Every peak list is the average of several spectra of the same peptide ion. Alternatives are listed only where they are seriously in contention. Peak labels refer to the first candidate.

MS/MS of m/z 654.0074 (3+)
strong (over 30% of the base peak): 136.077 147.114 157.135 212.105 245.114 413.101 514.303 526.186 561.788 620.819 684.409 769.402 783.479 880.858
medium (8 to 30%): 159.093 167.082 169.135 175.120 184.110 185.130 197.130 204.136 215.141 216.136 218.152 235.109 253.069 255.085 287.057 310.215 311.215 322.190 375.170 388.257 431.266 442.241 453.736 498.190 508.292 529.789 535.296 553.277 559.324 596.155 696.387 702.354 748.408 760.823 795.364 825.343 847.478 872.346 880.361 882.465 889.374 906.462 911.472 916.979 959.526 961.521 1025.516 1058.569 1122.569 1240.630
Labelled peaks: 136.077 (immonium Y) | 147.114 (y1) | 159.093 (immonium W) | 216.136 (y4 2+) | 431.266 (y4) | 559.324 (y5) | 620.819 (y10 2+) | 696.387 (y6) | 702.354 (y11 2+) | 882.465 (y7) | 1240.630 (y10)
Call: ISKLDYPNFWHQGNLK, probability 0.90
Formula: C92H134N24O24 | Calculated monoisotopic mass: 1959.0003 Da | Explained intensity: 15% | Bond coverage: 7 of 15 | Protein match: ATP-dependent RNA helicase HrpA (hrpA, P43329) | Position in protein: 843-858 | Species: Escherichia coli | Residues whose order the peaks leave open: I1-D5, P7-F9, G13-L15

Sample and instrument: The analysed material came from Escherichia coli. Fragmentation | HCD.